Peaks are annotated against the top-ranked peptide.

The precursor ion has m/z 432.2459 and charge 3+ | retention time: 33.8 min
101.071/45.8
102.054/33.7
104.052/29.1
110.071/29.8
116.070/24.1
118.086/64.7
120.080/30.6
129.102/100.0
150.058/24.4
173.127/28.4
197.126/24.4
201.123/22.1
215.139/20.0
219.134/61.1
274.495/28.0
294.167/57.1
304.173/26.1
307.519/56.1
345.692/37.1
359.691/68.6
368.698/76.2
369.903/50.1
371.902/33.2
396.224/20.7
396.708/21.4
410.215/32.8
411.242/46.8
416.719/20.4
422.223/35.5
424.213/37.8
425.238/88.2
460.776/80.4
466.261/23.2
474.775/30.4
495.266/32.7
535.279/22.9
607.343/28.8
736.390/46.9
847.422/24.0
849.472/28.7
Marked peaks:
| m/z | ion |
|---|---|
| 118.086 | y(1) |
| 219.134 | y(2) |
| 294.167 | b(2) |
| 422.223 | b(3) |
| 607.343 | b(5) |
| 304.173 | b(5)(2+) |
| 736.390 | b(6) |
| 368.698 | b(6)(2+) |
| 849.472 | b(7) |
| 425.238 | b(7)(2+) |
| 474.775 | b(8)(2+) |
| 201.123 | y(2)-H2O |
| 359.691 | b(6)-H2O(2+) |
| 416.719 | b(7)-NH3(2+) |
| 466.261 | b(8)-NH3(2+) |
| 101.071 | imm(Q) |
| 102.054 | imm(E) |
| 110.071 | imm(H) |
Ranking:
  RHQGKELVQTV [0.99]
Modified residues: none
Calculated monoisotopic mass: 1293.7153 Da
Explained intensity: 49%
Bonds covered: 8 of 10
Source protein: Thrombospondin-1 (THBS1, P07996)
Protein's organism: Homo sapiens
Precursor neutral mass: 1293.716 Da
Residues whose order the peaks leave open: R1-H2, G4-K5

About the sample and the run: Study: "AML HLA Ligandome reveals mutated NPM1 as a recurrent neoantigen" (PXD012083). organism=Homo sapiens. The sample: material: peripheral blood mononuclear cells; clinical group: acute myeloid leukemia; extract: HLA-bound peptides (immunoprecipitation). The analysis was done without digesting the sample with a protease. Fragmentation technique: HCD.